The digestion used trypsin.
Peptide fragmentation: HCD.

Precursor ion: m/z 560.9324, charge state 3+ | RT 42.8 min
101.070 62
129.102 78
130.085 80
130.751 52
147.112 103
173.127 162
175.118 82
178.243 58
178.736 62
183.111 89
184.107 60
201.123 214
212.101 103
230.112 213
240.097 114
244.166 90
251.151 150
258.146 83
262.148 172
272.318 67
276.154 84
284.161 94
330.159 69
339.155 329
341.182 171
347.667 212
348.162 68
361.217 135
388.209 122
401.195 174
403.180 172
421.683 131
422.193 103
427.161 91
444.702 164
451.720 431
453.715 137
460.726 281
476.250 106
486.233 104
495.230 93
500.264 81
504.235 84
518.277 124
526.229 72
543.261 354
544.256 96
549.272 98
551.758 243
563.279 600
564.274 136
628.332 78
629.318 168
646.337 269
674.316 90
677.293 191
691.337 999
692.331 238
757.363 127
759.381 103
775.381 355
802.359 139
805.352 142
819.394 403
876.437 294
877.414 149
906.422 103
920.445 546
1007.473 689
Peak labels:
- 101.070: Imm-Q
- 129.102: y1-18
- 130.085: y1-17
- 147.112: y1
- 251.151: b2
- 258.146: y2-18
- 276.154: y2
- 339.155: b6^2
- 388.209: b3
- 403.180: b7^2
- 444.702: b8-18^2
- 453.715: b8^2
- 500.264: y4-18
- 518.277: y4
- 544.256: b5-18
- 551.758: y9-17^2
- 628.332: y5-18
- 629.318: y5-17
- 646.337: y5
- 677.293: b6
- 757.363: y6-18
- 775.381: y6
- 805.352: b7
- 876.437: y7
- 906.422: b8
Possible identities:
- LHHSSDQTEQELEK [0.99]
Elemental formula: C69H109N21O28
Precursor mass error: +0.2 ppm
Precursor neutral mass: 1679.775 Da
Probable second peptide in the scan: ISTQQSDVSR, 2+, precursor 560.78. Ions: y1 175.118, b2 201.123, y2 262.148, y3 361.217, y5 563.279, y6 691.337, y7 819.394, y8 920.445, y9 1007.473